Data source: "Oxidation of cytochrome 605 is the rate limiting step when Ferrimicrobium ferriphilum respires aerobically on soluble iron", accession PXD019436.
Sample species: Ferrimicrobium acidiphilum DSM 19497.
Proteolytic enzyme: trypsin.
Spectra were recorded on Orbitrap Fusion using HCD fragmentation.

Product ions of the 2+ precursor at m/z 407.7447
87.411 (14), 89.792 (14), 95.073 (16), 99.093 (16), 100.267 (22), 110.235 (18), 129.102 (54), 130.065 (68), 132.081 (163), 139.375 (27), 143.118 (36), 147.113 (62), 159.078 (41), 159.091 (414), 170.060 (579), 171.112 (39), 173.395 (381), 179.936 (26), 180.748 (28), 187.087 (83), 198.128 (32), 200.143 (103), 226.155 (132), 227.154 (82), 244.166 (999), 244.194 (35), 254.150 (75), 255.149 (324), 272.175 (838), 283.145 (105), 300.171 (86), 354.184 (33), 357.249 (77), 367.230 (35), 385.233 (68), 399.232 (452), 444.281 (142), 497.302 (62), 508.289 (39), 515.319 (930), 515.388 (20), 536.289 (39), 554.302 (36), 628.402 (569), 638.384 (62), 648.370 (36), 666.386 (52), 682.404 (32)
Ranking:
* WIASLPK (99%)
Mods: none
Chemical formula: C40H63N9O9
Calculated monoisotopic mass: 813.4749 Da
Bond coverage: 6 of 6
Protein's organism: Ferrimicrobium acidiphilum
Observed mass: 813.475 Da
Peaks accounted for:
y1+: 147.113
y2+: 244.166
y3+: 357.249
y4+: 444.281
y5+: 515.319
y6+: 628.402
b2+: 300.171
y1-H2O+: 129.102
y2-H2O+: 226.155
a2+: 272.175
precursor-NH3++: 399.232
int. AS: 159.078
Imm-W: 159.091